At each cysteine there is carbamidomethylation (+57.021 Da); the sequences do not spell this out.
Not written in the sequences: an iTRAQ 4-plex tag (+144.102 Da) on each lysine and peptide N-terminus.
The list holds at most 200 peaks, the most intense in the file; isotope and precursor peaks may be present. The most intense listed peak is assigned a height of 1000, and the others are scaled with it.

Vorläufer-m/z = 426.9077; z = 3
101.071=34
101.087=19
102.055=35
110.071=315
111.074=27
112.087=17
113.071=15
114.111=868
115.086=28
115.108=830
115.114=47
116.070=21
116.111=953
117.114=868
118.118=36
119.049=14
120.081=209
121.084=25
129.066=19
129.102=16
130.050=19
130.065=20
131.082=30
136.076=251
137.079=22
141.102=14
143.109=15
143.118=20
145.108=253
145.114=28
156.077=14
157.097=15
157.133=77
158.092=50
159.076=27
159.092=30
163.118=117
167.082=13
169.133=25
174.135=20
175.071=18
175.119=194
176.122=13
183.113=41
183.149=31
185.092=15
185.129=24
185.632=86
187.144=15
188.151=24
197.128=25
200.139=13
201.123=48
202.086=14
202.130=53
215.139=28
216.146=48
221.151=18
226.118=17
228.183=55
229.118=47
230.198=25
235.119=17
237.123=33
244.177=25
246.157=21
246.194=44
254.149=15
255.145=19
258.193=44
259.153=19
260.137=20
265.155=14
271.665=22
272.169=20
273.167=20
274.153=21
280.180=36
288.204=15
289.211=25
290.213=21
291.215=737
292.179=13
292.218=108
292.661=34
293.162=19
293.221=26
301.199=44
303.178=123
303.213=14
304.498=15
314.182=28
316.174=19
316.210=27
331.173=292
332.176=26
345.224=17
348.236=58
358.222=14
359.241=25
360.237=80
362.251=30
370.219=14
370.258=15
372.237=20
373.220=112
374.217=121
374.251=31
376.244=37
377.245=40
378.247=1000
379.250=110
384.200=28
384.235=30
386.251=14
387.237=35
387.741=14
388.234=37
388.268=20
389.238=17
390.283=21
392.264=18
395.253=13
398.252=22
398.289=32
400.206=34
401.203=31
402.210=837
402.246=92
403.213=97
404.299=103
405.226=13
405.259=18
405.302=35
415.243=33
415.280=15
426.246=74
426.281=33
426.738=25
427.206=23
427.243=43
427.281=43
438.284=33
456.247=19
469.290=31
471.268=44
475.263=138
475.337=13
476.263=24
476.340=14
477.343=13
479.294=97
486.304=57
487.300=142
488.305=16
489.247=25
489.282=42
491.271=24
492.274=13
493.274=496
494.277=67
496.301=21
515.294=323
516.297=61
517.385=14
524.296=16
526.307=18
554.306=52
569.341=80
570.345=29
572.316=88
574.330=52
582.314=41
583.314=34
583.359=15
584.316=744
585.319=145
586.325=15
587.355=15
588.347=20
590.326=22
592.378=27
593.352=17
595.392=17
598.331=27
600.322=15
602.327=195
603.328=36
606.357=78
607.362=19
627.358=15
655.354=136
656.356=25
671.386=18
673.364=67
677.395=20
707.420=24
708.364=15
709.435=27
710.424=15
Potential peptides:
1. GEALSALDSK | very high
Molecular formula: C49[13C]6H95N13[15N]2O19
Intensity explained: 68%
Bonds covered: 9 of 9
Protein match: Vesicle-trafficking protein SEC22b (Sec22b, O08547)
Position in protein: 160-169
Taxon: Mus musculus
Neutral mass: 1277.701 Da
Annotation: E immonium at 102.055, reporter ion at 114.111, reporter ion at 115.108, reporter ion at 115.114, reporter ion at 116.111, reporter ion at 117.114, reporter ion 13C at 118.118, int(SA-CO) at 131.082, intact tag at 145.108, int(AL-CO) at 157.133, int(SA) at 159.076, a1 at 174.135, int(LS-H2O) at 183.113, int(AL) at 185.129, int(LS) at 201.123, b1 at 202.130, int(LD) at 229.118, y1 at 291.215, y1 13C at 292.218, y1 13C2 at 293.221, a2 at 303.178, b2 at 331.173, b2 13C at 332.176, y2-H2O at 360.237, a3 at 374.217, y2 at 378.247, y2 13C at 379.250, b3-H2O at 384.200, int(EALS) at 401.203, b3 at 402.210, b3 13C at 403.213, y3-H2O at 475.263, y3-H2O 13C at 476.263, a4 at 487.300, a4 13C at 488.305, y3 at 493.274, y3 13C at 494.277, b4 at 515.294, b4 13C at 516.297, a5 at 574.330, b5-H2O at 584.316, b5-H2O 13C at 585.319, b5-H2O 13C2 at 586.325, y4-H2O at 588.347, b5 at 602.327, b5 13C at 603.328, y4 at 606.357, y4 13C at 607.362, b6-H2O at 655.354, b6-H2O 13C at 656.356, b6 at 673.364, y5 at 677.395

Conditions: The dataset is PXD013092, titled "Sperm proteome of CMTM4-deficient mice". The sample is from Mus musculus. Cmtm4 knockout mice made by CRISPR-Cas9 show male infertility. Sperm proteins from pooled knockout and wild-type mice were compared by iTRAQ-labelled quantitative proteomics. Conditions of this sample: material: sperm; itraq mix: Cmtm4 knockout and wild type. Protein digestion was performed with trypsin. Note that the instrument was Q Exactive.